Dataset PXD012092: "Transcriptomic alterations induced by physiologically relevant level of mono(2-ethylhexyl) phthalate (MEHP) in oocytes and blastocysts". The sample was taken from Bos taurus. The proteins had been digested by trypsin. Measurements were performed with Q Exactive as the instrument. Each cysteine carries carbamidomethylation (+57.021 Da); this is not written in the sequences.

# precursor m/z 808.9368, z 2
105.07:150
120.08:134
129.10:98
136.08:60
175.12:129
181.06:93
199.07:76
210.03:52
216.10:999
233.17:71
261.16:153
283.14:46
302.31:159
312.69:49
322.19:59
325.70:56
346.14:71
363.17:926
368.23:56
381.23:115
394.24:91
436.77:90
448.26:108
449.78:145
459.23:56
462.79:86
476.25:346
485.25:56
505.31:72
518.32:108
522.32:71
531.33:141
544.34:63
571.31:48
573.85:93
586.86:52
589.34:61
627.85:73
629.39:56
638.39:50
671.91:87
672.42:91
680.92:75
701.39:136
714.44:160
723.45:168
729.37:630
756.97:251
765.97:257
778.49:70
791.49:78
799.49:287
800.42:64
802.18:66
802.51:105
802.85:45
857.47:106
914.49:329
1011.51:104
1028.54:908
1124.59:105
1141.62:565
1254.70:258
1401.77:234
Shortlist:
* SQFLINGKPFYFR	99%
Modified residues: none
Chemical formula: C79H113N19O18
Calculated monoisotopic mass: 1615.8511 Da
Mass error: +4.9 ppm
Backbone bonds with an ion: 10 of 12
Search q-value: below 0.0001
Order taken from the database: S1-Q2, P9-F10
Fragment ions: 120.08 -> imm F, 136.08 -> imm Y, 175.12 -> y_1, 199.07 -> b_2-NH3, 216.10 -> b_2, 233.17 -> internal FL-CO, 261.16 -> internal FL, 322.19 -> y_2, 346.14 -> b_3-NH3, 363.17 -> b_3, 448.26 -> a_4, 459.23 -> b_4-NH3, 476.25 -> b_4, 485.25 -> y_3, 571.31 -> y_9++, 589.34 -> b_5, 627.85 -> y_10++, 701.39 -> y_11++, 729.37 -> y_5, 800.42 -> precursor-NH3++, 857.47 -> y_6, 914.49 -> y_7, 1011.51 -> y_8-NH3, 1028.54 -> y_8, 1124.59 -> y_9-NH3, 1141.62 -> y_9, 1254.70 -> y_10, 1401.77 -> y_11